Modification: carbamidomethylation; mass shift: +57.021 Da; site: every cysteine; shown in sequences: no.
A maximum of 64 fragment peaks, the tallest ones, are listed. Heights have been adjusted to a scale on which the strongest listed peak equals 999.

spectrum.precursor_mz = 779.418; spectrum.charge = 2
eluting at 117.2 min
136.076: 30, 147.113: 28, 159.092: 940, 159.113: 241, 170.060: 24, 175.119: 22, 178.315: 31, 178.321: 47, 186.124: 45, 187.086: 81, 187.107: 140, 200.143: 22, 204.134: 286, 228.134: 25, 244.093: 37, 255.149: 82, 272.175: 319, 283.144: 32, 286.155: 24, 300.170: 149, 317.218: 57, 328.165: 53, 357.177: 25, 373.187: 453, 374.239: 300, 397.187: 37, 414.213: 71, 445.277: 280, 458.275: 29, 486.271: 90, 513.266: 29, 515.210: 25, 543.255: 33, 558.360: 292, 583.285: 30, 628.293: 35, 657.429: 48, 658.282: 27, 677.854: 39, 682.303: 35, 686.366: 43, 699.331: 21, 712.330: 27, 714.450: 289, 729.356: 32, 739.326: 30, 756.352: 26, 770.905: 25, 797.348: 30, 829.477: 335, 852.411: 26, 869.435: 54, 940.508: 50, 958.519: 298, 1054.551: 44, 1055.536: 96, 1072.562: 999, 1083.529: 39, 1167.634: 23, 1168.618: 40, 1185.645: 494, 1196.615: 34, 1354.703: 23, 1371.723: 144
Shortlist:
1) SVWLNEDGVLAGIGK (prob. 99%)
Modifications: none
Monoisotopic mass: 1556.8199 Da
Bonds covered: 13 of 14
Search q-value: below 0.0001
Residues the ladder does not order: S1-V2
Ions assigned: 147.113 (y1), 159.092 (W immonium), 159.113 (a2), 186.124 (y2-18), 187.107 (b2), 204.134 (y2), 228.134 (internal LN), 244.093 (internal NE), 272.175 (internal WL-28), 286.155 (internal VW), 300.170 (internal WL), 317.218 (y3), 357.177 (internal LNE), 373.187 (b3), 374.239 (y4), 414.213 (internal WLN), 445.277 (y5), 458.275 (a4), 486.271 (b4), 543.255 (internal WLNE), 558.360 (y6), 583.285 (b5-17), 657.429 (y7), 677.854 (y13-17^2+), 686.366 (y13^2+), 712.330 (b6-17), 714.450 (y8), 729.356 (b6), 770.905 (prec-17^2+), 829.477 (y9), 940.508 (y10-18), 958.519 (y10), 1054.551 (y11-18), 1055.536 (y11-17), 1072.562 (y11), 1167.634 (y12-18), 1168.618 (y12-17), 1185.645 (y12), 1354.703 (b13), 1371.723 (y13)

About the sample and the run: The sample: organism: Homo sapiens; method: Orbitrap Fusion Lumos, trypsin digest, EThcD. Proteins were proteolysed with trypsin. Frag. method: HCD.